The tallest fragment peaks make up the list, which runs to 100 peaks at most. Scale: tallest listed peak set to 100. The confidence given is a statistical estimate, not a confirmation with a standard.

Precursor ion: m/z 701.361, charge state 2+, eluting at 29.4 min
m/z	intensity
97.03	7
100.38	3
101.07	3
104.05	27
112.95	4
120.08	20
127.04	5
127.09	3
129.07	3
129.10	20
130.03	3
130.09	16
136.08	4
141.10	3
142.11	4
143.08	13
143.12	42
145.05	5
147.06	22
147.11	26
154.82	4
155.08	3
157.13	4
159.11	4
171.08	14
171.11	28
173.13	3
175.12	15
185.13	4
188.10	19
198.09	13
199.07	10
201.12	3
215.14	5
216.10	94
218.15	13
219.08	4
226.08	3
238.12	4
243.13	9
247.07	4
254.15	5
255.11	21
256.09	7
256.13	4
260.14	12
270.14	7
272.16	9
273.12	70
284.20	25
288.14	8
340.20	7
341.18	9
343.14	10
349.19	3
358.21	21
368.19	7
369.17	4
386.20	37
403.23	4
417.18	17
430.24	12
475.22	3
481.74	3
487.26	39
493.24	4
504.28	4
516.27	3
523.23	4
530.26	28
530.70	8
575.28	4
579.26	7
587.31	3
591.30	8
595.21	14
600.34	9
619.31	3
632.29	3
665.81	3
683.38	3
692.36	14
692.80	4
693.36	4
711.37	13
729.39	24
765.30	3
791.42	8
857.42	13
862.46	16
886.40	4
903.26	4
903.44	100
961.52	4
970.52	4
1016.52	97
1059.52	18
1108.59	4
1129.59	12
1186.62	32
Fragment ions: 175.12 (y1) | 430.24 (y4) | 487.26 (y5) | 600.34 (y6) | 729.39 (y7) | 903.44 (y8) | 1016.52 (y9) | 1129.59 (y10) | 1186.62 (y11) | 216.10 (b2) | 273.12 (b3) | 386.20 (b4) | 711.37 (y7-H2O) | 886.40 (y8-NH3) | 198.09 (b2-H2O) | 199.07 (b2-NH3) | 255.11 (b3-H2O) | 256.09 (b3-NH3) | 368.19 (b4-H2O) | 369.17 (b4-NH3) | 188.10 (a2) | 358.21 (a4) | 127.09 (int(GP-CO)) | 143.12 (int(GI-CO)) | 155.08 (int(GP)) | 171.11 (int(GI)) | 215.14 (int(T[Formyl]I-CO)) | 238.12 (int(PAS-H2O)) | 243.13 (int(T[Formyl]I)) | 254.15 (int(TGI-H2O)) | 256.13 (int(PAS)) | 260.14 (int(IC[Propionamide]-CO)) | 272.16 (int(TGI)) | 284.20 (int(GII)) | 288.14 (int(IC[Propionamide])) | 417.18 (int(IC[Propionamide]T[Formyl])) | 530.26 (int(IIC[Propionamide]T[Formyl]))
Rank 1: NTGIIC[Propionamide]T[Formyl]IGPASR
Probability: 90%
Chemical formula: C58H100N18O20S | Intensity explained: 65% | Backbone bonds with an ion: 9 of 12 | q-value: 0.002 | Measured neutral mass: 1400.707 Da | Order taken from the database: N1-T2, P10-S12

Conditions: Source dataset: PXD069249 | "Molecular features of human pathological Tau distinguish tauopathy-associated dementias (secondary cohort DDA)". Sample source (organism): Homo sapiens. Conditions of this sample: material: brain tissue, Brodmann area 39; extract: sarkosyl-insoluble fraction; clinical group: progressive supranuclear palsy. The peptides result from digestion with trypsin. Fragmentation was carried out by HCD, with Q Exactive HF as the instrument.